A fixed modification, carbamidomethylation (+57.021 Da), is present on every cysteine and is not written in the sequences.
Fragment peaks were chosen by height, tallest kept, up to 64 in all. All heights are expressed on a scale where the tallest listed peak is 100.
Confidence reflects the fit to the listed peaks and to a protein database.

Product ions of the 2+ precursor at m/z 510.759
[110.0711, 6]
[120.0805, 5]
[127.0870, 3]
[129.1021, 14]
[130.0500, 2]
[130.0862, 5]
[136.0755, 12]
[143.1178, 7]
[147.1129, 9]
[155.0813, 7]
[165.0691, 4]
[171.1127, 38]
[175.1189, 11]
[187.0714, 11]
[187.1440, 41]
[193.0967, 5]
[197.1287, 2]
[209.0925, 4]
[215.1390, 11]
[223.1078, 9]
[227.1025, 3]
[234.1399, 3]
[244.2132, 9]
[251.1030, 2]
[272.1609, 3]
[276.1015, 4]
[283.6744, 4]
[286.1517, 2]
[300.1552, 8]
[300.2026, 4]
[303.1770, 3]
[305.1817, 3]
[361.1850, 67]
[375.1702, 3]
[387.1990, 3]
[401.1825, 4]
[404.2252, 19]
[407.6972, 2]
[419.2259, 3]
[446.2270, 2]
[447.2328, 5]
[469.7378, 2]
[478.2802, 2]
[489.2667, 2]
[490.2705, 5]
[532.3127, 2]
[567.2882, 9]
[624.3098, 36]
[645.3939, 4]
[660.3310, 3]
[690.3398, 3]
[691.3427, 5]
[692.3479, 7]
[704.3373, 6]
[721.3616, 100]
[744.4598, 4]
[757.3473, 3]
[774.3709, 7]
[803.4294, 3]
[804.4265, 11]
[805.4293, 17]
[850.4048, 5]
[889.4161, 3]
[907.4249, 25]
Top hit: LGEPGYTQR, 99%
Modifications: none | Chemical formula: C44H69N13O15 | Explained intensity: 61% | Neutral mass: 1019.503 Da | Order not shown by the fragments: none
Fragment ions:
[110.0711, 6] ?
[120.0805, 5] ?
[127.0870, 3] int(PG-CO)
[129.1021, 14] ?
[130.0500, 2] ?
[130.0862, 5] ?
[136.0755, 12] imm(Y)
[143.1178, 7] a2
[147.1129, 9] ?
[155.0813, 7] int(PG)
[165.0691, 4] ?
[171.1127, 38] b2
[175.1189, 11] y1
[187.0714, 11] int(GE)
[187.1440, 41] ?
[193.0967, 5] ?
[197.1287, 2] ?
[209.0925, 4] int(EP-H2O)
[215.1390, 11] ?
[223.1078, 9] ?
[227.1025, 3] int(EP)
[234.1399, 3] ?
[244.2132, 9] ?
[251.1030, 2] ?
[272.1609, 3] a3
[276.1015, 4] ?
[283.6744, 4] ?
[286.1517, 2] y2-NH3
[300.1552, 8] b3
[300.2026, 4] ?
[303.1770, 3] y2
[305.1817, 3] ?
[361.1850, 67] y6(2+)
[375.1702, 3] ?
[387.1990, 3] y3-NH3
[401.1825, 4] ?
[404.2252, 19] y3
[407.6972, 2] ?
[419.2259, 3] ?
[446.2270, 2] ?
[447.2328, 5] ?
[469.7378, 2] ?
[478.2802, 2] ?
[489.2667, 2] ?
[490.2705, 5] ?
[532.3127, 2] ?
[567.2882, 9] y4
[624.3098, 36] y5
[645.3939, 4] ?
[660.3310, 3] ?
[690.3398, 3] ?
[691.3427, 5] ?
[692.3479, 7] ?
[704.3373, 6] y6-NH3
[721.3616, 100] y6
[744.4598, 4] ?
[757.3473, 3] ?
[774.3709, 7] ?
[803.4294, 3] ?
[804.4265, 11] ?
[805.4293, 17] ?
[850.4048, 5] y7
[889.4161, 3] y8-H2O
[907.4249, 25] y8

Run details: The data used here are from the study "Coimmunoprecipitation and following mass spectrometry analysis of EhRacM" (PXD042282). Material from Entamoeba histolytica HM-1:IMSS was analysed. Conditions of this sample: strain: HM-1:IMSS; material: trophozoites; genotype: HA-EhRacM overexpression; treatment: DSP crosslinking; medium: BIS medium; extract: anti-HA co-immunoprecipitation eluate. Proteolysis: trypsin. The peptides were measured on Orbitrap Fusion Lumos.